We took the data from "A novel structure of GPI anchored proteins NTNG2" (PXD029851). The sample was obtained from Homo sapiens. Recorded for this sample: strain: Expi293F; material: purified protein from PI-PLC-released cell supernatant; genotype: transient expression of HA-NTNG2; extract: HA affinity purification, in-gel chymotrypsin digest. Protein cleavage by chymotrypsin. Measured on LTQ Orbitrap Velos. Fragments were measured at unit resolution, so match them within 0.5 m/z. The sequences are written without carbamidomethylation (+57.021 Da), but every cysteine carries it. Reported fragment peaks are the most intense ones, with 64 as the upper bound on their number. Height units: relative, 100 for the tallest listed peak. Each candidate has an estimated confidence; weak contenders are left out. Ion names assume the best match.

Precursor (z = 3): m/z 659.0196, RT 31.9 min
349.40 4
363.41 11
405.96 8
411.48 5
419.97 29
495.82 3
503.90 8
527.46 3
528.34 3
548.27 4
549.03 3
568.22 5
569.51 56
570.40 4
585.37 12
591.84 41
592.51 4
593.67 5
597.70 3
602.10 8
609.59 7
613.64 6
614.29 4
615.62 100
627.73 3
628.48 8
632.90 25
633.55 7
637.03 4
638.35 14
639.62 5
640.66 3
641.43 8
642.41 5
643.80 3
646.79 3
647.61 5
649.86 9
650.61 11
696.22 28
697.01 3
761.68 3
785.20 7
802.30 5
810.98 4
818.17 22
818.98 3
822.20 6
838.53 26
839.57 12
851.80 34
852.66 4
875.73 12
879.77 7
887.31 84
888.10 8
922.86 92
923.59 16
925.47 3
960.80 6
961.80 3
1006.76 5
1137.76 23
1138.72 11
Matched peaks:
* 585.37 = y6
* 1137.76 = y11
* 569.51 = y11^2
* 628.48 = b5
* 363.41 = b6^2
* 838.53 = b7
* 419.97 = b7^2
* 639.62 = b11^2
* 696.22 = b12^2
* 851.80 = b15^2
* 887.31 = b16^2
* 591.84 = b16^3
* 922.86 = b17^2
* 615.62 = b17^3
* 839.57 = b7+i
* 1138.72 = y11+i
Peptide: RNGNWPIPGERIPDVAAL, probability 99%
Modifications: none; Molecular formula: C88H139N27O25; Precursor error: -3.3 ppm; Matched intensity: 65%; Precursor neutral mass: 1974.037 Da; Stretches of unproven order: R1-W5, P8-R11, P13-V15